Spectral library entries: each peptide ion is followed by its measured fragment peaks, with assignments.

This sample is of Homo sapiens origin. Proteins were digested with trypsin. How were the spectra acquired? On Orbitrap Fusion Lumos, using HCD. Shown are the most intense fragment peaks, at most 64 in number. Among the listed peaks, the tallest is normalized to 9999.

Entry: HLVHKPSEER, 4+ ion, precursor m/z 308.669
- 100.076[601]
- 101.061[951]
- 101.072[239]
- 102.056[839] E immonium
- 103.087[380]
- 109.102[444]
- 110.060[256]
- 110.072[9999] H immonium
- 112.088[864] R-NH3 immonium
- 113.072[390]
- 115.087[903]
- 116.071[817]
- 117.092[2340]
- 118.033[198]
- 119.050[225]
- 120.081[522]
- 123.044[210]
- 126.092[204]
- 129.103[4543]
- 130.087[433]
- 133.086[240]
- 136.076[1831]
- 138.066[457]
- 141.102[1187]
- 143.118[1329]
- 145.097[233]
- 147.044[198]
- 147.113[687]
- 151.097[1103]
- 153.103[399]
- 157.097[431] PS-CO internal
- 158.093[578] y1-NH3
- 175.120[3764] y1
- 175.134[643]
- 178.134[209]
- 181.097[228]
- 185.092[234] PS internal
- 199.108[199]
- 218.868[206]
- 223.157[1242] a2
- 230.147[212]
- 244.143[359] b4++
- 244.167[396]
- 251.151[2021] b2
- 258.864[443]
- 266.162[785] HK internal
- 272.173[432]
- 276.874[1542]
- 286.152[704] y2-H2O
- 287.135[235] y2-NH3
- 287.209[207]
- 301.189[209]
- 304.162[2169] y2
- 315.205[445]
- 326.911[701]
- 332.209[1159] b3-H2O
- 350.221[875] b3
- 378.217[363]
- 409.232[902]
- 415.194[554] y3-H2O
- 433.207[378] y3
- 487.282[446] b4
- 502.228[223] y4-H2O
- 617.290[875] y5
P(correct): 0.99

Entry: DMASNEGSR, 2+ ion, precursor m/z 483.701
- 101.072[2510]
- 102.056[3125] E immonium
- 104.054[1407] M immonium
- 110.072[6982]
- 115.087[1328]
- 120.082[553]
- 129.066[1766]
- 129.103[9999]
- 130.087[3178]
- 131.082[1131]
- 133.044[2073]
- 136.076[1090]
- 140.071[1081]
- 141.066[561]
- 141.103[640]
- 145.061[634]
- 147.113[4660]
- 153.066[1014]
- 157.061[640]
- 158.093[865] y1-NH3
- 159.077[1415]
- 167.082[588]
- 169.062[626]
- 169.098[546]
- 170.093[1614]
- 171.077[7275]
- 173.129[734]
- 175.120[2912] y1
- 180.114[1328]
- 181.098[2873]
- 185.057[605]
- 185.093[1363]
- 186.088[1401]
- 195.076[1045]
- 198.125[649]
- 208.109[2697]
- 209.093[2248]
- 213.089[659]
- 215.140[671]
- 218.096[709]
- 218.151[1185]
- 219.081[8378] a2
- 226.120[1634]
- 232.142[939]
- 240.100[823]
- 240.135[1283]
- 243.147[785]
- 246.091[644]
- 247.075[4116] b2
- 258.145[1069]
- 319.174[1357] y3
- 342.133[676]
- 354.178[1017]
- 386.242[2517]
- 432.223[819]
- 497.274[633]
- 531.294[1012]
- 562.257[1166] y5
- 646.318[1167]
- 649.293[3298] y6
- 720.330[6425] y7
- 729.360[570]
- 739.413[1847]
- 806.346[626]
P(correct): 0.99